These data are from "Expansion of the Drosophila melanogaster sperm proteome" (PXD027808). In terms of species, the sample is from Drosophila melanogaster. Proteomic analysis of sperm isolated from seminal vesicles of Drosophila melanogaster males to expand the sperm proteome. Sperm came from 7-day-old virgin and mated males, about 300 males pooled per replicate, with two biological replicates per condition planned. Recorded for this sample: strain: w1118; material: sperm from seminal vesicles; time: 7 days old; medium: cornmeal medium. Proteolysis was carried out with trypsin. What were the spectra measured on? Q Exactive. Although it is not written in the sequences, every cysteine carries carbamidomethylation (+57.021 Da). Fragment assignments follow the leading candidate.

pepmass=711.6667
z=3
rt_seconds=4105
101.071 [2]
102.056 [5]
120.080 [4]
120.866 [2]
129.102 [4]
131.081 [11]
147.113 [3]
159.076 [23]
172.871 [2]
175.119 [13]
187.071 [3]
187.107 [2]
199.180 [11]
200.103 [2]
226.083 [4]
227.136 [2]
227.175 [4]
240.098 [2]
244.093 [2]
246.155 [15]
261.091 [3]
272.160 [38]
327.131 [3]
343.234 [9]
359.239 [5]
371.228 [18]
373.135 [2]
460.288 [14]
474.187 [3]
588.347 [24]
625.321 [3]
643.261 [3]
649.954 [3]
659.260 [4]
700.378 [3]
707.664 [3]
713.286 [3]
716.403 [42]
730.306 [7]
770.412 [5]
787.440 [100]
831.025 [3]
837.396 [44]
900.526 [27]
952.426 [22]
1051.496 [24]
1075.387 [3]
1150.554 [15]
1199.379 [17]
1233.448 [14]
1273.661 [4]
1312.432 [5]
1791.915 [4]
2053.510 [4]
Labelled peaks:
ion	m/z
y7	787.440
y6	716.403
y8	900.526
y5	588.347
b2	159.076
y2	246.155
b12	1233.448
y4	460.288
y1	175.119
a2	131.081
b8	730.306
y7-NH3	770.412
immonium E	102.056
y3	359.239
internal-EN-H2O	226.083
b7	659.260
b4-H2O	327.131
internal-AD	187.071
internal-ME	261.091
b5	474.187
immonium Q	101.071
internal-QA	200.103
internal-EN	244.093
internal-ENE	373.135
Potential peptides: {"SAADEGQAMENEIAQQTIAR": 0.99}
Mods: none; Precursor mass error: -1.0 ppm; Matched intensity: 56%; Bonds covered: 12 of 19; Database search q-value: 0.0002; Source protein: Dynein heavy chain at 16F (Dhc16F, Q9VWZ3); Location: 3767-3786; Order taken from the database: S1-A2, A3-E5, G6-Q7, M9-E12